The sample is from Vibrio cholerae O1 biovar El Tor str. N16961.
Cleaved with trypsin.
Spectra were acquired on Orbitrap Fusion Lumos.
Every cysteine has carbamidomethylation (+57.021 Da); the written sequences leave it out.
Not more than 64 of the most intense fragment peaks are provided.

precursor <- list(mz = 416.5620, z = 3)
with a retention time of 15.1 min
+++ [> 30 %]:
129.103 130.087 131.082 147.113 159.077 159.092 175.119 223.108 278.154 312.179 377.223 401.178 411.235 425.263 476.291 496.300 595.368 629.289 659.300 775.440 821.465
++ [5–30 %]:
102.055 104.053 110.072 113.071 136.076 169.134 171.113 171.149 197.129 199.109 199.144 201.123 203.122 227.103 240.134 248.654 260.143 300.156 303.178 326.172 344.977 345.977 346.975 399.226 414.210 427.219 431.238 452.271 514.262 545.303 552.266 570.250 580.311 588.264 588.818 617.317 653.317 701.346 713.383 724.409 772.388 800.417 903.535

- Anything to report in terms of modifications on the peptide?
  No reportable modification.

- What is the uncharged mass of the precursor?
  1246.664 Da; that is (m/z − 1.00728) times 3.

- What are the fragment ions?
  278.154  y2
129.103  y1-H2O
147.113  y1
377.223  y3
476.291  y4
659.300  b7
159.077  b2
131.082  a2
130.087  y1-NH3
775.440  y7
588.818  y11^2+
588.264  b6
580.311  y11-NH3^2+
102.055  imm(E)
772.388  b8
104.053  imm(M)
452.271  y8^2+
570.250  b6-H2O
545.303  y10^2+
399.226  DALV internal
260.143  y2-H2O
903.535  y8
300.156  DAL internal

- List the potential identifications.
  {"ASGEKDALVVMK": "99%"}

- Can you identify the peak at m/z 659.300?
  Ion b7 is the peak at m/z 659.300: the first 7 residues (ASGEKDA), charge 1+.

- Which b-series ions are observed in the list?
  b2, b6, b7 and b8.

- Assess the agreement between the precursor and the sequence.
  Theory gives m/z 416.5603; the error is then +4.0 ppm.